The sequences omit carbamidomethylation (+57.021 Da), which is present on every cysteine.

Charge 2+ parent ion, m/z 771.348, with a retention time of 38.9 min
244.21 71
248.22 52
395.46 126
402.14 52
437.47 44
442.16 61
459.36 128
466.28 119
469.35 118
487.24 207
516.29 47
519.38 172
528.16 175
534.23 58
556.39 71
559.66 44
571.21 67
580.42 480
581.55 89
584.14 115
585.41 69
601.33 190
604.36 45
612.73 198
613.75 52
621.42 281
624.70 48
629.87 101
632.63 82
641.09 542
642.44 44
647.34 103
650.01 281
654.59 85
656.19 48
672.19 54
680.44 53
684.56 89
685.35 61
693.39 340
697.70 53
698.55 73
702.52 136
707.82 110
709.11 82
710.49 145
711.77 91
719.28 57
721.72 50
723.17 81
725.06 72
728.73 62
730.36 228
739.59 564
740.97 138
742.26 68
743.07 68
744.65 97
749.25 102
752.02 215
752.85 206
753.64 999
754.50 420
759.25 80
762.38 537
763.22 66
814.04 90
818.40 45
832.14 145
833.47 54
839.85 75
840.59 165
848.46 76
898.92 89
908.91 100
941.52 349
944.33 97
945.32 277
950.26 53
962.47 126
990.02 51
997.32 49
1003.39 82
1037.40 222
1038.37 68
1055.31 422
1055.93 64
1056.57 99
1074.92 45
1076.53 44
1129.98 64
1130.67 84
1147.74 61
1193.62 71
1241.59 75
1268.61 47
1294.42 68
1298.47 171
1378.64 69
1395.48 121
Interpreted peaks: 248.22 y2+ +TK, 395.46 y3+ +M(ox), 466.28 y4+ +A, 580.42 y5+ +N, 693.39 y6+ +I, 840.59 y7+ +M(ox), 941.52 y8+ +T, 1055.31 y9+ +N, 1241.59 y10+ +W, 621.42 y10++, 1298.47 y11+ +G, 650.01 y11++, 743.07 y12++ +W, 244.21 b2+ +GW, 487.24 b4+ +GW, 601.33 b5+ +N, 702.52 b6+ +T, 962.47 b8+ +M(ox)I, 1076.53 b9+ +N, 1147.74 b10+ +A, 1294.42 b11+ +M(ox), 1395.48 b12+ +T, 641.09 y11-H2O++, 469.35 b4-H2O+, 584.14 b5-NH3+, 944.33 b8-H2O+, 945.32 b8-NH3+, 1378.64 b12-NH3+, 459.36 a4+, 762.38 prec-H2O++, 581.55 y5+ M+1
Hits:
* GWGWNTM(ox)INAM(ox)TK (0.99)
Mods: oxidation on M7 and oxidation on M11 | Explained intensity: 44% | Bonds covered: 12 of 12 | Observed mass: 1540.681 Da | Order not fixed by the main ion series: none

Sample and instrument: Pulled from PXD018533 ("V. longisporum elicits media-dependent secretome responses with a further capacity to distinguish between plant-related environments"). The sample under study is from Verticillium longisporum. Supernatant proteins precipitated with TCA/acetone, separated by 12% SDS-PAGE, lanes cut into ten slices, in-gel trypsin digestion; C18 PepMap nano-LC with LTQ Velos Pro MS/MS; Proteome Discoverer Sequest/Mascot search, spectral counting. Recorded for this sample: strain: Vl43; material: culture supernatant (exoproteome); medium: simulated xylem medium; time: 4 days in test medium after 4 days pre-culture. Protease for the digest: trypsin. Fragmentation was carried out by CID, with LTQ Orbitrap Velos as the instrument. Fragment tolerance: 0.5 m/z.